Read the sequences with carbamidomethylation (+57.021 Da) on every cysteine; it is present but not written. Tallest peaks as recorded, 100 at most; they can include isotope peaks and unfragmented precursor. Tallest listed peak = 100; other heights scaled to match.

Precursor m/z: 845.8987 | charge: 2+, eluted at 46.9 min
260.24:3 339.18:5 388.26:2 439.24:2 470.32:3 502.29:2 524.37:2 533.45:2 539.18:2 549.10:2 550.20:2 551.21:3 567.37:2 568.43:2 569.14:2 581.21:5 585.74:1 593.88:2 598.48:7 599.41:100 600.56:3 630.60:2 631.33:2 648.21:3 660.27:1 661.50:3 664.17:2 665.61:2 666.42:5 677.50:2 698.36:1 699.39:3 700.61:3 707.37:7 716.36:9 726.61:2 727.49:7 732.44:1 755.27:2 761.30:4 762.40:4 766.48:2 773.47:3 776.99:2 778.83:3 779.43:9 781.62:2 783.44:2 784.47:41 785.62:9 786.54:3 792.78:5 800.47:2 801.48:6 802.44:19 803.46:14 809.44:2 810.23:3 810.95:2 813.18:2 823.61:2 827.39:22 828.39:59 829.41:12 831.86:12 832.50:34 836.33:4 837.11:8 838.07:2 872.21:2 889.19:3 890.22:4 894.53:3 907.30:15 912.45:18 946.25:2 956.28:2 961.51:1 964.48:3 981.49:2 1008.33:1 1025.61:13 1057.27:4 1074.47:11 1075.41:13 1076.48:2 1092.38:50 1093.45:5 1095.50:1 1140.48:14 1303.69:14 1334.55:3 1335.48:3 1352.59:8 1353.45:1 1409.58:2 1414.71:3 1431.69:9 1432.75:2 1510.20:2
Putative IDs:
1. MQQYDLQGQPYGTR(+6) | 0.99
Formula: C66[13C]6H109N21O24S | Calculated mass: 1689.7876 Da | Error: -2.8 ppm | Protein match: BOS complex subunit NCLN (Ncln, Q8VCM8) | Residues: 51-64 | Precursor neutral mass: 1689.783 Da | Stretches of unproven order: M1-Q2, P10-Y11, G12-R14
Assignments: [(339.18, "y_3"), (599.41, "y_5"), (727.49, "y_6"), (784.47, "y_7"), (912.45, "y_8"), (1025.61, "y_9"), (1140.48, "y_10"), (1303.69, "y_11"), (1431.69, "y_12"), (716.36, "y_12^2"), (260.24, "b_2"), (551.21, "b_4"), (666.42, "b_5"), (779.43, "b_6"), (907.30, "b_7"), (964.48, "b_8"), (1092.38, "b_9"), (1352.59, "b_11"), (766.48, "y_7-H2O"), (894.53, "y_8-H2O"), (1414.71, "y_12-NH3"), (648.21, "b_5-H2O"), (761.30, "b_6-H2O"), (1074.47, "b_9-H2O"), (1075.41, "b_9-NH3"), (1334.55, "b_11-H2O"), (837.11, "prec-H2O^2"), (600.56, "y_5 iso1"), (785.62, "y_7 iso1"), (1076.48, "b_9-NH3 iso1"), (1093.45, "b_9 iso1"), (1353.45, "b_11 iso1"), (1432.75, "y_12 iso1")]

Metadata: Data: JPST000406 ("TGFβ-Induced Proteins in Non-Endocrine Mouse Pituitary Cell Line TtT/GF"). Sample origin: Mus musculus. Sample conditions: strain: TtT/GF; material: cultured cells; silac mix: vehicle (light) and TGFβ (heavy); fraction: fraction 9. Digestion protease: trypsin. Measured on LTQ Orbitrap. Low-resolution MS/MS; allow 0.5 m/z on fragment masses.